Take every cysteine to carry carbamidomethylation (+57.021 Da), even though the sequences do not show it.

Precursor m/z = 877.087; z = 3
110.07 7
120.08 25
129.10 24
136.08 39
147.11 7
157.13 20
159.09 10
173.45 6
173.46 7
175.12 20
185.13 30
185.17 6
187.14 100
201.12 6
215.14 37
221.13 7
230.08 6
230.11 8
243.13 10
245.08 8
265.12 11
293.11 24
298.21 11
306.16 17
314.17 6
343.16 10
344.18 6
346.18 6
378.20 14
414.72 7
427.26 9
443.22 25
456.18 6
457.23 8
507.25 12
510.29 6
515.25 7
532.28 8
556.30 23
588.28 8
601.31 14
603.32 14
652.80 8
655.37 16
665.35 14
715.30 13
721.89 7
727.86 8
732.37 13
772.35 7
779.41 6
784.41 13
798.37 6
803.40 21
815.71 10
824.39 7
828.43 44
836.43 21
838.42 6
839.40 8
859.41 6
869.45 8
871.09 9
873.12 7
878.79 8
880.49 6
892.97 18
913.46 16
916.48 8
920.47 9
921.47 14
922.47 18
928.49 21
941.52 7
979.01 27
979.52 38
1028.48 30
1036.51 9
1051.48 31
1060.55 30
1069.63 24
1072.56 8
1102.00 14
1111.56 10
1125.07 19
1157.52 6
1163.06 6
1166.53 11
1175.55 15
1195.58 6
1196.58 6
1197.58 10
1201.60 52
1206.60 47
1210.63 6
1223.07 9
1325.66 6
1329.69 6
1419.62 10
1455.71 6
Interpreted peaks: Imm-H at 110.07, Imm-F at 120.08, a2 at 157.13, y1 at 175.12, b2 at 185.13, b3 at 298.21, y2 at 306.16, int ALE at 314.17, int LET at 344.18, b4 at 427.26, y3 at 443.22, y7²⁺ at 457.23, b5-H2O at 510.29, y4 at 556.30, y9²⁺ at 588.28, y10²⁺ at 652.80, y5 at 655.37, b13²⁺ at 727.86, y6 at 784.41, y20³⁺ at 815.71, y21³⁺ at 839.40, precursor-H2O³⁺ at 871.09, y7 at 913.46, b9-NH3 at 979.52, y8 at 1028.48, y17²⁺ at 1051.48, y18²⁺ at 1102.00, b10 at 1111.56, y19²⁺ at 1166.53, y9 at 1175.55, b11 at 1210.63, y20²⁺ at 1223.07, b12 at 1325.66, y11 at 1419.62
Assignment: IALETPKENDVDEFDEEVLHMR
Estimated probability: 99%
Other contenders: none in contention
Explained intensity: 34%
Backbone bonds with an ion: 17 of 21
Precursor neutral mass: 2628.239 Da
Order not shown by the fragments: P6-D10

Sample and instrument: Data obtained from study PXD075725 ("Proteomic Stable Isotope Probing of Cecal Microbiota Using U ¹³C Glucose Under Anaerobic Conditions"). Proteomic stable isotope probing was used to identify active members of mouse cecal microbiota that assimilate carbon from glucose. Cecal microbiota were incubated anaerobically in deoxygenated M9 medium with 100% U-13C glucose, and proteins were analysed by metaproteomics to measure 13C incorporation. The sample: organism: mouse cecal microbiota; treatment: 100% U-13C glucose labelling; medium: deoxygenated M9 medium with 0.3 g/L sodium thioglycolate; setting: anaerobic incubation. The proteins underwent trypsin digestion. For these measurements the instrument was Orbitrap Fusion Lumos and fragmentation was done by HCD.